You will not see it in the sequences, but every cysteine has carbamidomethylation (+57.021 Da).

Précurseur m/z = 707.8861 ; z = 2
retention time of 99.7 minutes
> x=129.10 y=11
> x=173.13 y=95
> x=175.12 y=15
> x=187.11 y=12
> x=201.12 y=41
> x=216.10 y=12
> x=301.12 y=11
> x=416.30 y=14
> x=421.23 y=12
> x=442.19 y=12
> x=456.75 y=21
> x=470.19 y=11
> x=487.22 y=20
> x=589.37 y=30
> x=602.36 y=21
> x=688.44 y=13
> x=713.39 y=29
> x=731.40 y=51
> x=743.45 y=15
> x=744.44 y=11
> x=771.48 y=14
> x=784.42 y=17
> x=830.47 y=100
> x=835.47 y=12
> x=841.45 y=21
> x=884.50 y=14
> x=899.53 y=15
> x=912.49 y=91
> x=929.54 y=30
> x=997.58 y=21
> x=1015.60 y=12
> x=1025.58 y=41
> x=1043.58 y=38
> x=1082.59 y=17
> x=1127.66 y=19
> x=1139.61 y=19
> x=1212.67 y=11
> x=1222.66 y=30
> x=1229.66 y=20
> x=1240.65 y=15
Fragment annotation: 1043.58 = y12+, 487.22 = b4+, 713.39 = b6+ +LI, 784.42 = b7+ +A, 841.45 = b8+ +G, 421.23 = b8++, 912.49 = b9+ +A, 456.75 = b9++, 1025.58 = b10+ +I, 1082.59 = b11+ +G, 1139.61 = b12+ +G, 1240.65 = b13+ +T, 1222.66 = b13-H2O+, 884.50 = a9+, 997.58 = a10+, 1212.67 = a13+, 216.10 = internal GGT
Sequence: TRNDLIAGAIGGTVG
Certainty: very high, 99%
Runners-up: none found
Modified residues: none
Formula: C59H103N19O21
Mass error: +0.0 ppm
Matched intensity: 42%
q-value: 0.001
Peptide ends: one end was not made by the enzyme
Residues the ladder does not order: T1-N3, V14-G15

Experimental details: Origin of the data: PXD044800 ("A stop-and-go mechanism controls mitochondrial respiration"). The sample under study is from Saccharomyces cerevisiae. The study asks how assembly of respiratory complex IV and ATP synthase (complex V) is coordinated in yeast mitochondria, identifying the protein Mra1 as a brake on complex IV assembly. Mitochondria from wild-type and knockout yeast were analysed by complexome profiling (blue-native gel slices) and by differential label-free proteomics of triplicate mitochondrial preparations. Conditions of this sample: material: mitochondria. Peptides were produced with trypsin as the protease. Spectra from Orbitrap Exploris 480.